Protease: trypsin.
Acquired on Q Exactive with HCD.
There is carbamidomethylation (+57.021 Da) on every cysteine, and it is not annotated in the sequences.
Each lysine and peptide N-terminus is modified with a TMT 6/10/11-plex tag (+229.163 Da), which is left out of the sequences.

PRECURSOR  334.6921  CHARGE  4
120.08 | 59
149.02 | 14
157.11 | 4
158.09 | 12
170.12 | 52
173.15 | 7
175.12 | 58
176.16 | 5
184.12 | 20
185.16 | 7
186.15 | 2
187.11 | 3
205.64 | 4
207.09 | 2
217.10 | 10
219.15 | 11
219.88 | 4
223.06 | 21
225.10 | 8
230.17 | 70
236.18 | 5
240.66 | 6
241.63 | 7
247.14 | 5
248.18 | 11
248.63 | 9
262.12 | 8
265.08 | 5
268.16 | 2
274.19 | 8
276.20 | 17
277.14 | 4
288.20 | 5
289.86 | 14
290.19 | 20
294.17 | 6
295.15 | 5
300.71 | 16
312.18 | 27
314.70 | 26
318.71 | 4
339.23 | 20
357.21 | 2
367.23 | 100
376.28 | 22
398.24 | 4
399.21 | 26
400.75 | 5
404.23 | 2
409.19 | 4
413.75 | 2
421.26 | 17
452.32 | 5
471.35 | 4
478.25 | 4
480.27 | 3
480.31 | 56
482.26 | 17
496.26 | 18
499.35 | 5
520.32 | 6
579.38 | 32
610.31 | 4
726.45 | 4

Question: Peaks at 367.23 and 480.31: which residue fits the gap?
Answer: Measured gap 113.08 versus residue mass 113.08: a match to leucine or isoleucine (L/I).

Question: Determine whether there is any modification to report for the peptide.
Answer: No, there is none to report.

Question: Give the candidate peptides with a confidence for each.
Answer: HLVFNPSHR - high, 99%

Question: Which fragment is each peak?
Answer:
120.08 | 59 [F immonium]
149.02 | 14 [none]
157.11 | 4 [y1-18]
158.09 | 12 [y1-17]
170.12 | 52 [none]
173.15 | 7 [none]
175.12 | 58 [y1]
176.16 | 5 [none]
184.12 | 20 [b1^2+]
185.16 | 7 [none]
186.15 | 2 [none]
187.11 | 3 [none]
205.64 | 4 [none]
207.09 | 2 [int SH-18]
217.10 | 10 [none]
219.15 | 11 [int VF-28]
219.88 | 4 [none]
223.06 | 21 [none]
225.10 | 8 [int SH]
230.17 | 70 [cleaved tag]
236.18 | 5 [none]
240.66 | 6 [b2^2+]
241.63 | 7 [none]
247.14 | 5 [int VF]
248.18 | 11 [none]
248.63 | 9 [y4^2+]
262.12 | 8 [int FN]
265.08 | 5 [none]
268.16 | 2 [none]
274.19 | 8 [none]
276.20 | 17 [none]
277.14 | 4 [none]
288.20 | 5 [none]
289.86 | 14 [none]
290.19 | 20 [b3^2+]
294.17 | 6 [y2-18]
295.15 | 5 [y2-17]
300.71 | 16 [none]
312.18 | 27 [y2]
314.70 | 26 [none]
318.71 | 4 [none]
339.23 | 20 [a1]
357.21 | 2 [none]
367.23 | 100 [b1]
376.28 | 22 [none]
398.24 | 4 [none]
399.21 | 26 [y3]
400.75 | 5 [none]
404.23 | 2 [none]
409.19 | 4 [none]
413.75 | 2 [none]
421.26 | 17 [none]
452.32 | 5 [a2]
471.35 | 4 [none]
478.25 | 4 [y4-18]
480.27 | 3 [none]
480.31 | 56 [b2]
482.26 | 17 [none]
496.26 | 18 [y4]
499.35 | 5 [none]
520.32 | 6 [none]
579.38 | 32 [b3]
610.31 | 4 [y5]
726.45 | 4 [b4]

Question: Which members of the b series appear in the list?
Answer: b1, b2, b3 and b4.

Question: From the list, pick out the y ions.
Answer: y1, y2, y3, y4 and y5.

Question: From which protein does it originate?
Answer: Pogo transposable element with ZNF domain (POGZ, Q7Z3K3), residues 833 to 841.